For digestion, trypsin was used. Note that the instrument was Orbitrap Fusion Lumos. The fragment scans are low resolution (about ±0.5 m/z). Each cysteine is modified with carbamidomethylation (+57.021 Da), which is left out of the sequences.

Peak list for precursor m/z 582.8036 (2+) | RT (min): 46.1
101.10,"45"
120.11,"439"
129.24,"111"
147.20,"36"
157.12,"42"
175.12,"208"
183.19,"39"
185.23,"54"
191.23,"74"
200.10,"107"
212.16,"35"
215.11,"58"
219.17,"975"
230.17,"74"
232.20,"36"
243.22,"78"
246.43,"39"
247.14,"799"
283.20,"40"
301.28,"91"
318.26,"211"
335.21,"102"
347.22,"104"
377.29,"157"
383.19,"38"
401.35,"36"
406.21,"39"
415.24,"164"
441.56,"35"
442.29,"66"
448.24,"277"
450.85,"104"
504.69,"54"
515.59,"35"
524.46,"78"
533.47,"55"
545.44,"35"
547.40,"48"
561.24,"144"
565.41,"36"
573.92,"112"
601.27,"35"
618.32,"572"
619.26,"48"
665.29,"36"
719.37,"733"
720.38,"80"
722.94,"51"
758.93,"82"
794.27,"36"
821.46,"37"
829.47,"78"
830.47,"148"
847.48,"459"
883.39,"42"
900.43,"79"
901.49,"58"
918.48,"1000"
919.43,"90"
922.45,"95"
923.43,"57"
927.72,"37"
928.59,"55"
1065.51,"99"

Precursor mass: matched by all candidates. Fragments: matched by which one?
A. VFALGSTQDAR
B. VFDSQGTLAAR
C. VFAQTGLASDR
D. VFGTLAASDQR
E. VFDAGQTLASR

C, that is, VFAQTGLASDR. Match counts for b and y ions: 9 for A, 7 for B, 13 for C, 5 for D and 8 for E.

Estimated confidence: confident
Peak annotations:
* 120.11 = F immonium
* 157.12 = y_1-H2O
* 175.12 = y_1
* 219.17 = a_2
* 230.17 = b_2-NH3
* 247.14 = b_2
* 318.26 = b_3
* 377.29 = y_3
* 415.24 = y_8-H2O++
* 448.24 = y_4
* 450.85 = y_9-H2O++
* 533.47 = y_10++
* 547.40 = b_5
* 561.24 = y_5
* 573.92 = parent-H2O++
* 601.27 = y_6-NH3
* 618.32 = y_6
* 619.26 = y_6 iso1
* 719.37 = y_7
* 720.38 = y_7 iso1
* 829.47 = y_8-H2O
* 830.47 = y_8-NH3
* 847.48 = y_8
* 900.43 = y_9-H2O
* 918.48 = y_9
* 919.43 = y_9 iso1
* 1065.51 = y_10